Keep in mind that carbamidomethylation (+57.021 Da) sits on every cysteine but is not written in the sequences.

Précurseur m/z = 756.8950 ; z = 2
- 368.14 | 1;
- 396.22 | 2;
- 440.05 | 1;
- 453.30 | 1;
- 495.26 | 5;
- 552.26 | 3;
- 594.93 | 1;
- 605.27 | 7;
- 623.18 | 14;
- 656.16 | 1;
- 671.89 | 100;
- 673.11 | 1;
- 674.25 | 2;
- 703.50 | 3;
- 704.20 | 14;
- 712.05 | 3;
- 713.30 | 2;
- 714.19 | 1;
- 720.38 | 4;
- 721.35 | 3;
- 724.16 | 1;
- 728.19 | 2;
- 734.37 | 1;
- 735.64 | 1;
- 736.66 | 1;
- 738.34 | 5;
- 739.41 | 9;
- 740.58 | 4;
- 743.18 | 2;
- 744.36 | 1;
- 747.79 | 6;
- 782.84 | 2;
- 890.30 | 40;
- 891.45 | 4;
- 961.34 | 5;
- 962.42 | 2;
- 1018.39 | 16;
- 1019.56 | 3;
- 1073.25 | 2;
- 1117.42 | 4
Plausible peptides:
1. GIPGAVGAPGPAGASGDR[Label:13C(6)] [99%]
Mods: a heavy SILAC label on R18
Precursor error: -2.2 ppm
Share of listed intensity explained: 76%
Protein's organism: Mus musculus
Order not fixed by the main ion series: G1-I2, P3-A5, G10-A14, S15-R18
Marked peaks:
- y4, 440.05
- b6, 495.26
- b7, 552.26
- b8-H2O, 605.27
- b8, 623.18
- y16^2, 671.89
- b9, 720.38
- precursor-H2O^2, 747.79
- y10, 890.30
- y10 iso1, 891.45
- y11, 961.34
- y11 iso1, 962.42
- y12, 1018.39
- y12 iso1, 1019.56
- y13, 1117.42

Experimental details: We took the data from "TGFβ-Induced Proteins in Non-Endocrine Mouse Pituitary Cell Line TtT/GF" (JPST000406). The sample was sourced from Mus musculus. Sample conditions: strain: TtT/GF; material: cultured cells; silac mix: vehicle (light) and TGFβ (heavy); fraction: fraction 12. The proteins underwent trypsin digestion. Instrument of acquisition: LTQ Orbitrap. MS2 resolution: low (0.5 m/z tolerance).